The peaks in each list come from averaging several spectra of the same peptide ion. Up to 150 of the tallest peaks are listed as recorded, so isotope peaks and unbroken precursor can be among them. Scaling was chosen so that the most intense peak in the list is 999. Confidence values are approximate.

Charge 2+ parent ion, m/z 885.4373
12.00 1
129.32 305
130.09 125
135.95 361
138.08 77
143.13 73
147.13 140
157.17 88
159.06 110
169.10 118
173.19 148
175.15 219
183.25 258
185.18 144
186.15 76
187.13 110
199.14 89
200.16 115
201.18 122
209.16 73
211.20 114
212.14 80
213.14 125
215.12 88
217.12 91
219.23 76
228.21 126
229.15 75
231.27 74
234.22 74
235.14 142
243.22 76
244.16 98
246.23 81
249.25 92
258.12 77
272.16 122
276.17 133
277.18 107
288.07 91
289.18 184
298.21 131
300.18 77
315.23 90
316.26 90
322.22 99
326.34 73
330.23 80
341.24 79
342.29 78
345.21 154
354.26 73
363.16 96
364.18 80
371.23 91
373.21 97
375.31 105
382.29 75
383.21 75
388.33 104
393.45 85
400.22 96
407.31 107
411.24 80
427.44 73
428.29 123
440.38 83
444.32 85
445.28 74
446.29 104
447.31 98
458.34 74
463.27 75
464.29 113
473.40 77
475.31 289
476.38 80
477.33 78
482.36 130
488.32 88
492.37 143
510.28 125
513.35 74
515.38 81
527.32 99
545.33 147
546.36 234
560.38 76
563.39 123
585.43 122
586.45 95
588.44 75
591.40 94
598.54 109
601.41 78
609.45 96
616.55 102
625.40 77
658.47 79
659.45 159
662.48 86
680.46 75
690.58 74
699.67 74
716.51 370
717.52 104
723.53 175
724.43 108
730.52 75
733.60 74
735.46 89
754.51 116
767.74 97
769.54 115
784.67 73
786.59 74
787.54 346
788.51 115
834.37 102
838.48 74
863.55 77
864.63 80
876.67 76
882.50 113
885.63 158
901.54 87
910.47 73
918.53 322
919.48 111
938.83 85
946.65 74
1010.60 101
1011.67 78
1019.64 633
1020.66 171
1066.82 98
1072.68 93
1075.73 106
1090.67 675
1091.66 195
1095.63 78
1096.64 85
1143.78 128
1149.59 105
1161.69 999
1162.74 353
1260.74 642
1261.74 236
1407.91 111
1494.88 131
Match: GAM[+15.9949]SFVAATMAGLASVGGR
Certainty: 99%
Mods: oxidation on M3
Chemical formula: C74H124N22O24S2
Theoretical neutral mass: 1768.8600 Da
Explained intensity: 45%
Residues the ladder does not order: G1-A2
Labelled peaks:
* 129.32 = b2
* 157.17 = y1-H2O
* 175.15 = y1
* 258.12 = b3-H2O
* 272.16 = y3-NH3
* 276.17 = b3
* 289.18 = y3
* 345.21 = b4-H2O
* 363.16 = b4
* 371.23 = y4-NH3
* 388.33 = y4
* 458.34 = y5-NH3
* 475.31 = y5
* 476.38 = y5 13C
* 482.36 = a5
* 510.28 = b5
* 546.36 = y6
* 591.40 = b6-H2O
* 609.45 = b6
* 659.45 = y7
* 680.46 = b7
* 716.51 = y8
* 717.52 = y8 13C
* 769.54 = y9-H2O
* 787.54 = y9
* 788.51 = y9 13C
* 834.37 = b9-H2O
* 876.67 = parent-H2O^2+
* 901.54 = y10-NH3
* 918.53 = y10
* 919.48 = y10 13C
* 1019.64 = y11
* 1020.66 = y11 13C
* 1090.67 = y12
* 1091.66 = y12 13C
* 1161.69 = y13
* 1162.74 = y13 13C
* 1260.74 = y14
* 1261.74 = y14 13C
* 1407.91 = y15
* 1494.88 = y16

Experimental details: Material from Zea mays was analysed. Ion dissociation was performed by HCD. The fragment scans are low resolution (about ±0.5 m/z).